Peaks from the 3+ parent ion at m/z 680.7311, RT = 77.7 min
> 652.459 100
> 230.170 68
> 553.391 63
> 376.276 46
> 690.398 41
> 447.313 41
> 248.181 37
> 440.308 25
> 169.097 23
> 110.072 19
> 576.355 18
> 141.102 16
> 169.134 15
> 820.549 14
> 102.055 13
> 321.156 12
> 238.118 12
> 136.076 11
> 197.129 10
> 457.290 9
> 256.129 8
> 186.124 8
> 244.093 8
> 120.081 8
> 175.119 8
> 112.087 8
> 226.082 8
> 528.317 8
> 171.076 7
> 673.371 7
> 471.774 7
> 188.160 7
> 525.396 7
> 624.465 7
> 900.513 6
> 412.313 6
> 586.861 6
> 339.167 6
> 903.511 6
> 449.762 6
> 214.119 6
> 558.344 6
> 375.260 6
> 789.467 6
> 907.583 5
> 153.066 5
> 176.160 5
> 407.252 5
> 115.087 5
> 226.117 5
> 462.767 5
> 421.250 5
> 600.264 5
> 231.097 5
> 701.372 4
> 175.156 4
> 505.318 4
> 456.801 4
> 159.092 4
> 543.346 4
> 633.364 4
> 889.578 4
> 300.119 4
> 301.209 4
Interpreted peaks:
376.276	y(1)
447.313	y(2)
576.355	y(3)
690.398	y(4)
789.467	y(5)
903.511	y(6)
440.308	b(2)
553.391	b(3)
652.459	b(4)
820.549	b(6)
907.583	b(7)
558.344	y(3)-H2O
673.371	y(4)-NH3
889.578	b(7)-H2O
412.313	a(2)
525.396	a(3)
624.465	a(4)
141.102	int. PA-CO
169.097	int. PA
169.134	int. VP-CO
186.124	int. NV-CO
197.129	int. VP
214.119	int. NV
226.082	int. EN-H2O
231.097	int. TE
238.118	int. PAS-H2O
244.093	int. EN
256.129	int. PAS
600.264	int. PASTEN
102.055	immonium E
230.170	intact tag
Proposed sequence: [TMT6plex]-PLLVPASTENVNEAK[TMT6plex], 0.99
Modifications: a TMT 6/10/11-plex tag on the N-terminus and a TMT 6/10/11-plex tag on K15; Calculated monoisotopic mass: 2039.1669 Da; Precursor error: +2.3 ppm; Matched intensity: 71%

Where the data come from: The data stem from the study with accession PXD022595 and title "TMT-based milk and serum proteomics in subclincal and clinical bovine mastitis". Taxonomy: Bos taurus. Naturally occurring bovine mastitis was studied by quantifying milk and serum proteome changes in healthy cows, cows with subclinical mastitis and cows with clinical mastitis. Samples from individual cows were TMT sixplex labelled together with a pooled internal standard and analysed by shotgun LC-MS/MS; these runs are the serum sets. Conditions of this sample: material: serum. Digestion enzyme: trypsin. The experiment used Q Exactive as its mass spectrometer.